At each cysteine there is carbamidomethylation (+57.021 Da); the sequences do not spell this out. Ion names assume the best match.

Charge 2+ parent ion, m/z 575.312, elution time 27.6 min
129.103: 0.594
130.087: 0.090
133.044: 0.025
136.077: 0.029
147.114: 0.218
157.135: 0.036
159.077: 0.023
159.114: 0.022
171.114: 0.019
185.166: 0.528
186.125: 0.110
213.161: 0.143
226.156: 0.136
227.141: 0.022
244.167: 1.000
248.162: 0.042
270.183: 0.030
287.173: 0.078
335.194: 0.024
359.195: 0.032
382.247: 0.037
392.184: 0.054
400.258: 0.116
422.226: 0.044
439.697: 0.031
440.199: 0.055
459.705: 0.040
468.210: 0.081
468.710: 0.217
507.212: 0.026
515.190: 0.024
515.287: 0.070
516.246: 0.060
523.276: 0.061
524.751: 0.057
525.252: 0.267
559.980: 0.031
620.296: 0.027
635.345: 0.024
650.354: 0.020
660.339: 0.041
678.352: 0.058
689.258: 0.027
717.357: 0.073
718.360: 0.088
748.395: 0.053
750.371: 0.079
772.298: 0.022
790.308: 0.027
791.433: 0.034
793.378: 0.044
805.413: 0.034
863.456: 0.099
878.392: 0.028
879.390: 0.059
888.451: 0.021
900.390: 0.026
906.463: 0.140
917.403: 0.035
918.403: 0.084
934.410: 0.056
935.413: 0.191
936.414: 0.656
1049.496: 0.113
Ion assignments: y2 (244.167) | y1-H2O (129.103) | y1 (147.114) | b8 (906.463) | y2-H2O (226.156) | b4 (400.258) | y7 (863.456) | y1-NH3 (130.087) | y6 (750.371) | b3 (287.173) | b5 (515.287) | b6 (678.352) | internal IDY (392.184) | b6-H2O (660.339) | b4-H2O (382.247) | b7 (791.433) | y3 (359.195) | imm. Y (136.077) | internal DYID (507.212) | y5 (635.345) | b2 (159.077) | y2-NH3 (227.141) | b8-H2O (888.451) | a6 (650.354)
Candidates, best first:
#1 TGKIDYIDPK (99%)
Mods: none
Calculated monoisotopic mass: 1148.6077 Da
Explained intensity: 46%
Protein match: Protein 4.1 homolog isoform X1 (LOC113494423, A0A7E5VJS5)
Protein positions: 818-827
Taxon: Trichoplusia ni
Stretches of unproven order: T1-G2

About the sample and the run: Sample: Trichoplusia ni. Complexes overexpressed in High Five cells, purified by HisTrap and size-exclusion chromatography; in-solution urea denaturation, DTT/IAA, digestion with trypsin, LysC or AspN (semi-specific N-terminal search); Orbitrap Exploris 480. Conditions of this sample: strain: High Five cells; material: purified recombinant human UBR4/KCMF1/CALM1 complex with copurified insect proteins; extract: HisTrap affinity and size-exclusion purification. Cleaved with trypsin. Note that the data were acquired on Orbitrap Exploris 480 with HCD fragmentation.